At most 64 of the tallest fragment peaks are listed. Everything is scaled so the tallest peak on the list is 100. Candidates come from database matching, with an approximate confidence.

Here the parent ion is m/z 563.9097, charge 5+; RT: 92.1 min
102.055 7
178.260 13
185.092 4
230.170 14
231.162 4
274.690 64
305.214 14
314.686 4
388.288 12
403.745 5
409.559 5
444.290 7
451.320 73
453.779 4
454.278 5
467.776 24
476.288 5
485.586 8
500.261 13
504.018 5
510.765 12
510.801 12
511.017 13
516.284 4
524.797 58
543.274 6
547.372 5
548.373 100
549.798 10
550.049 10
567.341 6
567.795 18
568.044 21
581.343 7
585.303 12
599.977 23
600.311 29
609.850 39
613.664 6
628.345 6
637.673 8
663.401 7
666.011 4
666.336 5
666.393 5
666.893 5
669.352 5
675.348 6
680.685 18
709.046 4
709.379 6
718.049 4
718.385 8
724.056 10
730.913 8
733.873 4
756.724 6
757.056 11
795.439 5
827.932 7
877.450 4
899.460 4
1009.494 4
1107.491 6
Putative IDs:
1) [+304.2071]-RPFTQNLGLEELGIELDPK[+304.2071] plus a calcium ion in place of two protons (+37.947 Da), site not determined | 0.90
Matched peaks:
  102.055 E immonium
  231.162 b1^2
  274.690 y2^2
  305.214 cleaved tag
  403.745 b4^2
  451.320 y1
  467.776 b5^2
  516.284 b6-17^2
  524.797 b6^2
  548.373 y2
  581.343 b7^2
  609.850 b8^2
  663.401 y3
  666.393 b9^2
  666.893 b9^2 iso1
  669.352 y9-18^2
  730.913 b10^2
  733.873 y10-18^2
  795.439 b11^2
  827.932 y12^2

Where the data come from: Species sampled: Mus musculus. The sample: material: heart. Digestion was done with trypsin. MS/MS on Orbitrap Fusion Lumos, fragmentation by HCD.